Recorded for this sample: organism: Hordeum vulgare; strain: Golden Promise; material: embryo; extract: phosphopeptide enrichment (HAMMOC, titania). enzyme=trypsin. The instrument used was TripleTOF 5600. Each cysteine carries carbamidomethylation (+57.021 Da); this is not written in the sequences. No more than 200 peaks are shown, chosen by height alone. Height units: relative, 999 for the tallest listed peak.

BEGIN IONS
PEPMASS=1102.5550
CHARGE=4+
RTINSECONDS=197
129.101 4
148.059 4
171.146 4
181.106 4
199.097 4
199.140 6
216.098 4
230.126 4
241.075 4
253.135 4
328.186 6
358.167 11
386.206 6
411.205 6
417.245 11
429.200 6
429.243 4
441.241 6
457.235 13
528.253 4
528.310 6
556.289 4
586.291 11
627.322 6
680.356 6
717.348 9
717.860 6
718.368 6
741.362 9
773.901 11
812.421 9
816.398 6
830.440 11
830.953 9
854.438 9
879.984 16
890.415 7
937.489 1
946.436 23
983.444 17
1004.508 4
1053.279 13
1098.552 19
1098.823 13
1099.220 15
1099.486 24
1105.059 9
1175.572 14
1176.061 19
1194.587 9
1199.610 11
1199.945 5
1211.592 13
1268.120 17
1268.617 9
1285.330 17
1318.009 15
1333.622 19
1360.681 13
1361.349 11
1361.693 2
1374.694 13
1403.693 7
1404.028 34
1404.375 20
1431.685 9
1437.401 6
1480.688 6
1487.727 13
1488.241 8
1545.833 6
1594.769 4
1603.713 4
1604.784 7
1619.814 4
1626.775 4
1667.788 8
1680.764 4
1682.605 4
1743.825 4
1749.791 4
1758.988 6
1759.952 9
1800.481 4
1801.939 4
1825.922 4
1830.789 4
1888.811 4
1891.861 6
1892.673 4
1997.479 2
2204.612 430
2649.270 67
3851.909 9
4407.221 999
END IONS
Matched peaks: y_3 +LER = 417.245, y_7 = 890.415, y_19^2+ = 1175.572, y_21^2+ +NA = 1268.120, y_22 +N = 2649.270, y_23^2+ +V = 1374.694, y_25^2+ +IL = 1487.727, y_27^2+ +VD = 1594.769, y_34 = 3851.909, y_36^3+ +EV = 1360.681, y_37^3+ +E = 1403.693, b_3 +VVE = 328.186, b_4 +E = 457.235, b_5 +V = 556.289, b_8 +ANA = 812.421, b_14^2+ = 717.348, b_15^2+ +I = 773.901, b_16^2+ +L = 830.440, b_17^2+ +V = 879.984, a_2 = 171.146, p = 4407.221, y_21^2+ isotope = 1268.617, y_37^3+ isotope = 1404.028, y_37^3+ 2nd isotope = 1404.375, y_25^2+ isotope = 1488.241
Leading candidate: VVEEVANAHGGRVDILVNNAAEQYVRPCITEITEQDLER
How sure: 60%
Other possibilities: -
Observed mass: 4406.191 Da